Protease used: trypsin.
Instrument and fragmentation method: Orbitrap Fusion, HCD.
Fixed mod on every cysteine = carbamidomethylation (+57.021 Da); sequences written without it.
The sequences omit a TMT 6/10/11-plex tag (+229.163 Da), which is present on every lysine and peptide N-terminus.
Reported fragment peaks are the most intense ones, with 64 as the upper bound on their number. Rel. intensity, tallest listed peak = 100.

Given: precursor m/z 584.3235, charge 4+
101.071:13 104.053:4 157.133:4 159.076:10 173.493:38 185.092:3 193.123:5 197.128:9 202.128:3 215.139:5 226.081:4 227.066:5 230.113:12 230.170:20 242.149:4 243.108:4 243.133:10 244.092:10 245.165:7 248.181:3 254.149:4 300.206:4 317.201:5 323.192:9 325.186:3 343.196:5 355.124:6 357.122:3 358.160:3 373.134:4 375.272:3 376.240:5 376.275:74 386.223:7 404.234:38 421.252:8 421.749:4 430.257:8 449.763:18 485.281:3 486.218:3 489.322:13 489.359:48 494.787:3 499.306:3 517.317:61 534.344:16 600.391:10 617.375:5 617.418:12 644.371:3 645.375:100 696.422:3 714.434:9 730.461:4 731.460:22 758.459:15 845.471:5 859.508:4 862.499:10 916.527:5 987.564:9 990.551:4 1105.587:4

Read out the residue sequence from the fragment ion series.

The precursor at m/z 584.3235, charge 4+, has a neutral mass of 2333.265 Da.

y ions, from the C-terminus, starting at water plus a proton (19.018):
y1 376.275: +357.257 = K(+229.16)
y2 489.359: +113.084 = L/I
y3 617.418: +128.059 = Q
y4 731.460: +114.042 = N
y5 862.499: +131.039 = M
y6 990.551: +128.052 = Q
y7 1105.587: +115.036 = D
Gap between the last y ion and the whole peptide (MH+): 1228.69 = an open gap

From a start of one proton (1.007), the b ions read from the N-terminal end:
b1 317.201: +316.194 = S with the terminal +229.16
b2 404.234: +87.033 = S
b3 517.317: +113.083 = L/I
b4 645.375: +128.058 = Q
b5 758.459: +113.084 = L/I
b6 859.508: +101.049 = T
b7 916.527: +57.019 = G
b8 987.564: +71.037 = A

From b 987.564, y 1105.587 and the neutral mass: 242.13 = a gap (could be E + L/I, in either order)

So far the sequence reads SSLQLTGA[gap 242.13]DQMNQLK, with masses in place of the unread parts. L = Leu or Ile.

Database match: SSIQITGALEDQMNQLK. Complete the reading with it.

The gap of 242.13 is LE, calculated 242.127.
The peptide's calculated mass is 2333.267 Da.

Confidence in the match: 99%
Fragment assignments:
- y1, 376.275
- y2, 489.359
- y3, 617.418
- y4, 731.460
- y5, 862.499
- y6, 990.551
- y7, 1105.587
- b1, 317.201
- b2, 404.234
- b3, 517.317
- b4, 645.375
- b5, 758.459
- b6, 859.508
- b7, 916.527
- b8, 987.564
- y3-NH3, 600.391
- y4-NH3, 714.434
- b2-H2O, 386.223
- b3-H2O, 499.306
- a2, 376.240
- a3, 489.322
- a5, 730.461
- int. TG, 159.076
- int. IT-H2O, 197.128
- int. IT, 215.139
- int. TGA, 230.113
- int. IQ, 242.149
- int. NQ, 243.108
- int. LE, 243.133
- int. DQ, 244.092
- int. QIT-H2O, 325.186
- int. QIT, 343.196
- int. EDQ-H2O, 355.124
- int. LED, 358.160
- int. EDQ, 373.134
- int. LEDQ, 486.218
- Imm-Q, 101.071
- Imm-M, 104.053
- cleaved tag, 230.170